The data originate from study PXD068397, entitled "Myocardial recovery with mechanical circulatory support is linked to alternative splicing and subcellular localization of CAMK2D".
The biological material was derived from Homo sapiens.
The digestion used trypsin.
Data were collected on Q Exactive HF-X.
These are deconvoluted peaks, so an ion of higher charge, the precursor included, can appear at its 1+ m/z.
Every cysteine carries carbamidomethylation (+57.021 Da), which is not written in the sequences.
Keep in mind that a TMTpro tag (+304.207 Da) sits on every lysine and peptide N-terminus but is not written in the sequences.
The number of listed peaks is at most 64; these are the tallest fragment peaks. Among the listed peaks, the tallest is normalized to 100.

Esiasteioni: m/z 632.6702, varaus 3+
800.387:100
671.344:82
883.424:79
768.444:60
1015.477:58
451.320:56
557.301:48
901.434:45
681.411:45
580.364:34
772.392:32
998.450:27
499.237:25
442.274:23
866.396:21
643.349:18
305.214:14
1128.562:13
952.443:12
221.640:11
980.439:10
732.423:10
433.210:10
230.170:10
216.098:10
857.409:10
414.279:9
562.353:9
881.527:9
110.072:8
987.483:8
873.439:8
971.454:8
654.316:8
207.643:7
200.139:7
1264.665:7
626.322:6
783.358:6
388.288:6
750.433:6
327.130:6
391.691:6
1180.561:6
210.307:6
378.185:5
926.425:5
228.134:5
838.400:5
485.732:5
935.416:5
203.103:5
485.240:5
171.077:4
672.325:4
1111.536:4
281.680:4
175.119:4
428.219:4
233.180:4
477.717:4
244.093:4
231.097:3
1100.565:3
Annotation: 110.072 = imm H | 200.139 = internal-NL-CO | 203.103 = internal-ET-CO | 216.098 = internal-TN | 221.640 = b1²⁺ | 228.134 = internal-NL | 231.097 = internal-ET | 244.093 = internal-NE | 281.680 = y2-H2O²⁺ | 305.214 = whole tag | 391.691 = b4-H2O²⁺ | 414.279 = a1 | 442.274 = b1 | 451.320 = y1 | 499.237 = b6-H2O²⁺ | 557.301 = b2 | 562.353 = y2-H2O | 580.364 = y2 | 643.349 = a3 | 654.316 = b3-NH3 | 671.344 = b3 | 681.411 = y3 | 750.433 = y4-H2O | 768.444 = y4 | 772.392 = a4 | 783.358 = b4-NH3 | 800.387 = b4 | 873.439 = a5 | 881.527 = y5 | 883.424 = b5-H2O | 901.434 = b5 | 987.483 = a6 | 998.450 = b6-NH3 | 1015.477 = b6 | 1100.565 = a7 | 1111.536 = b7-NH3 | 1128.562 = b7
Possible identities:
1. HDNETNLSTEK 99%
Mods: only the fixed ones
Calculated monoisotopic mass: 1894.9882 Da
Mass error: +0.3 ppm
Explained intensity: 83%
Taxon: Homo sapiens
Residues the ladder does not order: none